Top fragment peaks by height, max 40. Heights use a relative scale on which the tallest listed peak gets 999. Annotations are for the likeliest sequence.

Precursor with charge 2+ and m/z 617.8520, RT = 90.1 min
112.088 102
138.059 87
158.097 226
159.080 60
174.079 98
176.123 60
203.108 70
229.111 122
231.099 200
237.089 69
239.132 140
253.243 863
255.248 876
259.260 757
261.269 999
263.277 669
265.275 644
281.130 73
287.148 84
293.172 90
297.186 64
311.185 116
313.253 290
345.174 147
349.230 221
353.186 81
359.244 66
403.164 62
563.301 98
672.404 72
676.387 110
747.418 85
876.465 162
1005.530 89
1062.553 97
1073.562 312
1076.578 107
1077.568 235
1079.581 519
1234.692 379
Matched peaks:
359.24  y3+
672.40  y6+
563.30  b2+
676.39  b3+
747.42  b4+
876.47  b5+
1234.69  precursor+
112.09  immonium R-NH3
Best match: (tmtpro)-EELAEALR
Probability: 0.90
Elemental formula: C47[13C]7H92N12[15N]2O18
Calculated monoisotopic mass: 1233.6890 Da
Cleavages seen: 4 of 7
Stretches of unproven order: E1-E2, A6-R8

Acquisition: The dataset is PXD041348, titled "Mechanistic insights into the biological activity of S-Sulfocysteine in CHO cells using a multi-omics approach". This one is from Cricetulus griseus. The sample: run type: fraction series; strain: CHO-K1 GS; material: cells; extract: tryptic peptides, high pH reversed-phase fraction; fraction: fraction 1. Enzyme used for proteolysis: trypsin. Acquired on timsTOF Pro.